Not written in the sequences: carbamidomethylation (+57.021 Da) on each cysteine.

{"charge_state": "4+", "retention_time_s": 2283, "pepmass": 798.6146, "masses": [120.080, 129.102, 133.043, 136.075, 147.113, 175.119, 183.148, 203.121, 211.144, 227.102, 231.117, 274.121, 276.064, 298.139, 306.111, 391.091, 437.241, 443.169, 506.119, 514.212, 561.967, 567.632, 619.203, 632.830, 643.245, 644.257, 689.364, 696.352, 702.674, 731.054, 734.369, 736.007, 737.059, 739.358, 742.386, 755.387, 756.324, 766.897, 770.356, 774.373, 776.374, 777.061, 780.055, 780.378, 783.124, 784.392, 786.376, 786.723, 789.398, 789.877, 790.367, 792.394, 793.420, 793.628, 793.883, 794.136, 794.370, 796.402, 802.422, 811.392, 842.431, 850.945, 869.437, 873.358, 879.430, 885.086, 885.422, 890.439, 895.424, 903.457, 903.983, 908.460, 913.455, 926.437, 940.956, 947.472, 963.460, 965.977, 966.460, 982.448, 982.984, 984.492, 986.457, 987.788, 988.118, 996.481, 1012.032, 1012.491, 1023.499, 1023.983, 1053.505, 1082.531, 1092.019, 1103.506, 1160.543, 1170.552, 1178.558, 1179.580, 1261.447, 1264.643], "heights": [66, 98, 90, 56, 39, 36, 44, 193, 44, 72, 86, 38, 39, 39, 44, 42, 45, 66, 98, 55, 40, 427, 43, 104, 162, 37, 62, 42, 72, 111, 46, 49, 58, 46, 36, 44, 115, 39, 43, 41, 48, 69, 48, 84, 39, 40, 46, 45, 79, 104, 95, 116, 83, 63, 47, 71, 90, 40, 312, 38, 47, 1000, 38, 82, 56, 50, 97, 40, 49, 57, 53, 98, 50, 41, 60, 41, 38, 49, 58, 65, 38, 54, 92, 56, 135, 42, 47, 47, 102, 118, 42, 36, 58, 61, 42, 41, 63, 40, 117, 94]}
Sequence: MVPGCQAELCDDDPPEIPHATFKAMAYK
Posterior probability: 90%
Molecular formula: C138H211N35O44S4
Matched intensity: 52%
Backbone bonds with an ion: 11 of 27
Neutral mass: 3190.429 Da
Order not shown by the fragments: M1-V2, P3-E8, P15-E16, P18-Y27
What each peak is:
* 850.95 = y15++
* 567.63 = y15+++
* 802.42 = y14++
* 203.12 = a2
* 988.12 = y26+++ isotope
* 632.83 = y11++
* 1023.50 = y18++
* 506.12 = internal-CDDD
* 129.10 = y1-H2O
* 908.46 = y16++
* 1264.64 = y11
* 986.46 = b9
* 133.04 = imm C(cam)
* 794.37 = precursor-NH3++++
* 231.12 = b2
* 793.42 = y14-H2O++
* 873.36 = b8
* 227.10 = internal-PE
* 120.08 = imm F
* 443.17 = internal-PGCQ
* 689.36 = y12++
* 1103.51 = y19++
* 987.79 = y26+++
* 136.08 = imm Y
* 514.21 = internal-PGCQA
* 736.01 = y19+++
* 965.98 = y17++
* 842.43 = y15-NH3++
* 437.24 = internal-PPEI
* 211.14 = internal-IP
* 183.15 = internal-IP-CO
* 391.09 = internal-CDD
* 276.06 = internal-CD
* 147.11 = y1
* 274.12 = internal-LC

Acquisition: Conditions of this sample: run type: standard. Fragmentation technique: HCD. The peptides are synthetic standards.